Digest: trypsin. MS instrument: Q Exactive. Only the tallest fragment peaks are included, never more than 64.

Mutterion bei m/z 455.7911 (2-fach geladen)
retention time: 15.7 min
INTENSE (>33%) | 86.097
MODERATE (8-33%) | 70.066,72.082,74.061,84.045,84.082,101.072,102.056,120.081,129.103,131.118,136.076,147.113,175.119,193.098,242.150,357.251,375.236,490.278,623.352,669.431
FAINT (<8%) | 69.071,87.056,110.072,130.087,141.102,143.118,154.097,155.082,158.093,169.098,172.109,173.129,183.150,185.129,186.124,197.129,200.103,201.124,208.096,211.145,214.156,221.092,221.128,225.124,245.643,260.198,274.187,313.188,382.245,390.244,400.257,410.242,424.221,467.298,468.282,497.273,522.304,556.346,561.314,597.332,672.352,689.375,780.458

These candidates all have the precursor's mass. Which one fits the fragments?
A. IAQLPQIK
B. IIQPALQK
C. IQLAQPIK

Answer: C
Matching the b and y ions to the spectrum gives 4 for A, 2 for B and 6 for C.

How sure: 0.99
Peak labels: 70.07 is imm P, 84.05 is imm Q-NH3, 84.08 is imm K-NH3, 86.10 is imm L/I, 101.07 is imm Q, 129.10 is y1-H2O, 130.09 is y1-NH3, 147.11 is y1, 214.16 is a2, 225.12 is b2-NH3, 242.15 is b2, 260.20 is y2, 313.19 is QLA internal, 357.25 is y3, 410.24 is LAQP internal, 467.30 is y4-H2O, 468.28 is y4-NH3, 556.35 is y5, 669.43 is y6, 780.46 is y7-NH3
Likely also present: KGTLNTETFTVR/3 at m/z 456.25, with 175.12 is y1, 186.12 is b2, 274.19 is y2, 375.24 is y3, 400.26 is b4, 522.30 is y4, 623.35 is y5